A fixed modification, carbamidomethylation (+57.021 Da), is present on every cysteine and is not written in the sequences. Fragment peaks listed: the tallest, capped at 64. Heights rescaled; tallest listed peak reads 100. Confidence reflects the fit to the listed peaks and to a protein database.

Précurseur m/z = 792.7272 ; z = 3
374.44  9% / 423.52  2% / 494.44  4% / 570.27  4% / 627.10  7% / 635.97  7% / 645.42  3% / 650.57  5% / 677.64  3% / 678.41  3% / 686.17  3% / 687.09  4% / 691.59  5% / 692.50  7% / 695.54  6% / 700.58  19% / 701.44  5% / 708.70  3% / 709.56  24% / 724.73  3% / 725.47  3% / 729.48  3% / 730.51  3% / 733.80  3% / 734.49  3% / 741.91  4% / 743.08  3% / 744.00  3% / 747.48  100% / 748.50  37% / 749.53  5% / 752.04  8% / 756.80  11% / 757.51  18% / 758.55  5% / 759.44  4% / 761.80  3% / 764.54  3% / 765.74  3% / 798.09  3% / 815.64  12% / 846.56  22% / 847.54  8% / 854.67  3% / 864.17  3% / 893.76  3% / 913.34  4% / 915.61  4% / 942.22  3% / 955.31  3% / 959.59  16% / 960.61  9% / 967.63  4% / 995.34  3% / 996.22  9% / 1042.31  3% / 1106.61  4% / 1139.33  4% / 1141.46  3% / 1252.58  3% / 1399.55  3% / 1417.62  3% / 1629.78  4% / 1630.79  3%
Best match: EDAM(+15.99)TNGHGIDLFIVPGVAFTR, high, 90%
Mods: oxidation on M4; Chemical formula: C105H162N28O33S; Monoisotopic mass: 2375.1580 Da; Precursor mass error: +0.8 ppm; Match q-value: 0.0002
Peak assignments:
  374.44 y(7)^2
  494.44 y(4)
  635.97 b(12)^2
  700.58 b(13)-H2O^2
  709.56 b(13)^2
  729.48 y(7)-H2O
  730.51 y(7)-NH3
  747.48 y(7)
  748.50 y(7) M+1
  756.80 b(14)-H2O^2
  815.64 b(15)^2
  846.56 y(8)
  847.54 y(8) M+1
  864.17 b(16)^2
  942.22 b(18)^2
  959.59 y(9)
  960.61 y(9) M+1
  1106.61 y(10)
  1252.58 b(12)-H2O
  1417.62 b(13)
  1629.78 b(15)
  1630.79 b(15) M+1

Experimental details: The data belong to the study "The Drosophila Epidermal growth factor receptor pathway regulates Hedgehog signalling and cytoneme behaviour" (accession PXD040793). The specimen is from Drosophila melanogaster. Conditions of this sample: material: whole larvae; genotype: act-Gal4, Gal80ts > UAS-Ihog-RFP; treatment: RFP-Trap pull-down of Ihog-RFP; time: 18 h transgene expression; extract: RFP-Trap immunoprecipitate. Proteins were subjected to digestion with trypsin. Instrument used: LTQ Orbitrap Velos. Fragmentation used: CID. Fragment masses are of low resolution, good to about 0.5 m/z.